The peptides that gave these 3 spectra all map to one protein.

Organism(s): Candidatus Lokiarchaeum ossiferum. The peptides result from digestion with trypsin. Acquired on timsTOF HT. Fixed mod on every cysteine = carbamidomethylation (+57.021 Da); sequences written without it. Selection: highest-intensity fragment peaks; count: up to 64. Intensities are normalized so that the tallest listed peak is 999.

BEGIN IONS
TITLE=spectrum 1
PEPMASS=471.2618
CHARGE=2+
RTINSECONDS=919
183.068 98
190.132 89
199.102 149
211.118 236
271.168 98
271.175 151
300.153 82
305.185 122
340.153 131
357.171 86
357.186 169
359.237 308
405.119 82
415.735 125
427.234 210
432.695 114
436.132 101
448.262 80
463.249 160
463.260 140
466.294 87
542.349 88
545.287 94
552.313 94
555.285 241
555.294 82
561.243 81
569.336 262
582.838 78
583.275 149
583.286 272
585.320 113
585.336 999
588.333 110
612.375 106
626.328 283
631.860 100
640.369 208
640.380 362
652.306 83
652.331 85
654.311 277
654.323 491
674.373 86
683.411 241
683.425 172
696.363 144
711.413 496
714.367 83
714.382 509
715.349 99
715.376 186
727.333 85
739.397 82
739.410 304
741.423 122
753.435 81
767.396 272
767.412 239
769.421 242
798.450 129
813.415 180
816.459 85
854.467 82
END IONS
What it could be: {"AREPEAIR": "secure, 98%"}
Annotation:
- y3, 359.237
- y5, 585.336
- y6, 714.382
- b3, 357.186
- b5, 583.286
- b6, 654.323
- b7, 767.412
- y2-NH3, 271.175
- y6-H2O, 696.363
- y7-NH3²⁺, 427.234
- b2-NH3, 211.118
- a5, 555.294
- a6, 626.328
- a7, 739.410

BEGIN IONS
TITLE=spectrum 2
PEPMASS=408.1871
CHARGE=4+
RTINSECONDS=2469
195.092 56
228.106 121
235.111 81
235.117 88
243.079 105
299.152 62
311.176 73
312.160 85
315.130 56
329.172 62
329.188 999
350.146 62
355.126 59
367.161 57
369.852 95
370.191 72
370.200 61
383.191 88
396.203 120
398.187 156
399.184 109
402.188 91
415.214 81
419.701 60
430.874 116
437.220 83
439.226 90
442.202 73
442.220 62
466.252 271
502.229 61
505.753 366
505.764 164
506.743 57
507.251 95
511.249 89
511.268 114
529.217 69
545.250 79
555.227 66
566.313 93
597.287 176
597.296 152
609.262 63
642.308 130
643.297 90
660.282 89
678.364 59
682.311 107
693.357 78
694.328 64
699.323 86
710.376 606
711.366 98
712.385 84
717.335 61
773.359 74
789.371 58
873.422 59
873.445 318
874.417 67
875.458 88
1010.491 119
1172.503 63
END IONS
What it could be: {"EMFDPHYIMHPGR": "secure, 99%"}
Annotation:
- y3, 329.188
- y4, 466.252
- y5, 597.296
- y5²⁺, 299.152
- y6, 710.376
- y7, 873.445
- y7²⁺, 437.220
- y8, 1010.491
- y8²⁺, 505.753
- y9³⁺, 369.852
- y6-NH3, 693.357
- b2-H2O, 243.079
- int. PH, 235.117
- int. DPH, 350.146
- int. PHYI, 511.268
- int. HYIM, 545.250
- int. PHYIM, 642.308

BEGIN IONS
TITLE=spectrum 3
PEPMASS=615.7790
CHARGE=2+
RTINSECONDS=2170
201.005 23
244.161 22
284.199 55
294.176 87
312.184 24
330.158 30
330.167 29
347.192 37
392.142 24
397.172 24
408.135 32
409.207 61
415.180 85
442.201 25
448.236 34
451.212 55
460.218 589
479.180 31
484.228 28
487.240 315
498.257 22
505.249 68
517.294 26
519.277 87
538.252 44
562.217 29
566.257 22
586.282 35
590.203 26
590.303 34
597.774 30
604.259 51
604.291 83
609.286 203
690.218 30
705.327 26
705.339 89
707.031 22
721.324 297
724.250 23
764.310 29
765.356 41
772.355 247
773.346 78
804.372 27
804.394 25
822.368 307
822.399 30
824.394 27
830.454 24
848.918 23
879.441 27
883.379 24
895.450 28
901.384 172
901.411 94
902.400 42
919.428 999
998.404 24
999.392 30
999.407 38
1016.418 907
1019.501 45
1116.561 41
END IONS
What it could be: {"TIDEYAEDFK": "secure, 99%"}
Annotation:
- y2, 294.176
- y3, 409.207
- y4, 538.252
- y5, 609.286
- y6, 772.355
- y7, 901.384
- y8, 1016.418
- b3, 330.167
- y7-H2O, 883.379
- y7-H2O²⁺, 442.201
- y8-H2O, 998.404
- y8-NH3, 999.392
- b5-H2O, 604.259
- int. EDF, 392.142
- int. DEYA, 479.180

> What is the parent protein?
FAD-binding PCMH-type domain-containing protein (NEF87_004856, A0ABY6I174).

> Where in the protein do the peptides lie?
TIDEYAEDFK (321-330), AREPEAIR (334-341), EMFDPHYIMHPGR (479-491).

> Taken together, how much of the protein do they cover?
They account for 31 of the protein's 495 residues (6%).